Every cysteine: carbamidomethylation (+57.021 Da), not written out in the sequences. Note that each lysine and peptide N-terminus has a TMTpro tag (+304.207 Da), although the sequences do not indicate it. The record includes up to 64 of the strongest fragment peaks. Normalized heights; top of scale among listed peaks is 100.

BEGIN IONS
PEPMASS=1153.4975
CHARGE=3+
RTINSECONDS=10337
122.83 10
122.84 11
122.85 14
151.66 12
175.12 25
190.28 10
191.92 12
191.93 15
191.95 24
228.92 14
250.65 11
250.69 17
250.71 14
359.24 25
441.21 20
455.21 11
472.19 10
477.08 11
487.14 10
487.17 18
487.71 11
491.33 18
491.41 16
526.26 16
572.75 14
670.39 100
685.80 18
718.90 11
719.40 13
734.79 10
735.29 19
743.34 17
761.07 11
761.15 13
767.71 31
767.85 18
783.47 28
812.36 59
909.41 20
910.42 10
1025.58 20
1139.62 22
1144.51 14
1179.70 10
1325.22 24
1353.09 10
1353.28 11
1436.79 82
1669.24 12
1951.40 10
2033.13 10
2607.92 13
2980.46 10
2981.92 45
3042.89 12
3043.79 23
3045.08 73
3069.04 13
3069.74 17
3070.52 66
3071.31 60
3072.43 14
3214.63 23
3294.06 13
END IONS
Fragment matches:
175.12 y1 +R
359.24 y3 +AI
670.39 y6 +PVD
783.47 y7 +L
1025.58 y9 +NQ
1139.62 y10 +N
1436.79 y13 +PSL
718.90 y13++
743.34 b3 +CYD
812.36 b4-H3PO4
909.41 b5-H3PO4
526.26 internal PSLNN
719.40 y13++ 13C
Peptide: CYDS(ph)PPS(ph)S(ph)PEMNIPSLNNQLPVDAIR
Conf.: strong
Alternative assignments: none in contention
Mods: phosphorylation on S4, phosphorylation on S7 and phosphorylation on S8
Backbone bonds with an ion: 8 of 25
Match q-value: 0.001
Protein match: Protein PALS2 (Pals2, Q9JLB0)
Protein's organism: Mus musculus
Measured neutral mass: 3457.471 Da

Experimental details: Sample from Mus musculus. Sample conditions: material: whole brain; time: postnatal day 21; extract: phosphopeptide immunoaffinity enrichment. The proteins were cleaved with trypsin. Acquisition: HCD on Orbitrap Fusion.